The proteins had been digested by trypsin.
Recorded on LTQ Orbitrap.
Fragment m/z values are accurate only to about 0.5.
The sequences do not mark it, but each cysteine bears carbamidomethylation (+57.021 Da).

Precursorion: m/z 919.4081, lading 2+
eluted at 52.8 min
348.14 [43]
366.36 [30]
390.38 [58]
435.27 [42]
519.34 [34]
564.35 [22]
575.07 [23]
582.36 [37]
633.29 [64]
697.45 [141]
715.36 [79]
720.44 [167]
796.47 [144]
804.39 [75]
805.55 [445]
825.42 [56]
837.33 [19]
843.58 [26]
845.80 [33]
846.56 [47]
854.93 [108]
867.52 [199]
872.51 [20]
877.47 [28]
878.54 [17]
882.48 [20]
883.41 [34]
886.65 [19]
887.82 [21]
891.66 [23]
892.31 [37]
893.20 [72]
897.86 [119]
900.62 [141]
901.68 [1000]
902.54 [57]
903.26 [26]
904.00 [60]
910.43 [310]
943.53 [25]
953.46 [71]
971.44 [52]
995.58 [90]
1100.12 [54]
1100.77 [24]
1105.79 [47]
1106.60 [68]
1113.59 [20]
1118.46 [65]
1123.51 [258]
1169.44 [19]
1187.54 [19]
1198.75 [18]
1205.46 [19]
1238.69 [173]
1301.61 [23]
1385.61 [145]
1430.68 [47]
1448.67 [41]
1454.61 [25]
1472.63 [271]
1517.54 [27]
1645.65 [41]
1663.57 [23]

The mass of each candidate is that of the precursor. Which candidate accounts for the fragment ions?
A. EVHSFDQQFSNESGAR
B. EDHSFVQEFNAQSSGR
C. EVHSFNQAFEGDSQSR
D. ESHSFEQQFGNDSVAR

A, that is, EVHSFDQQFSNESGAR.

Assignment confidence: 99%
Assigned peaks:
390.38  y4
519.34  y5
633.29  y6
720.44  y7
867.52  y8
995.58  y9
1123.51  y10
1238.69  y11
1385.61  y12
1472.63  y13
805.55  y14++
854.93  y15++
366.36  b3
715.36  b6
843.58  b7
971.44  b8
1118.46  b9
1205.46  b10
1448.67  b12
1663.57  b15
1106.60  y10-NH3
1454.61  y13-H2O
796.47  y14-H2O++
348.14  b3-H2O
435.27  b4-H2O
582.36  b5-H2O
697.45  b6-H2O
825.42  b7-H2O
953.46  b8-H2O
1187.54  b10-H2O
1301.61  b11-H2O
1430.68  b12-H2O
1517.54  b13-H2O
1645.65  b15-H2O
943.53  a8
910.43  precursor-H2O++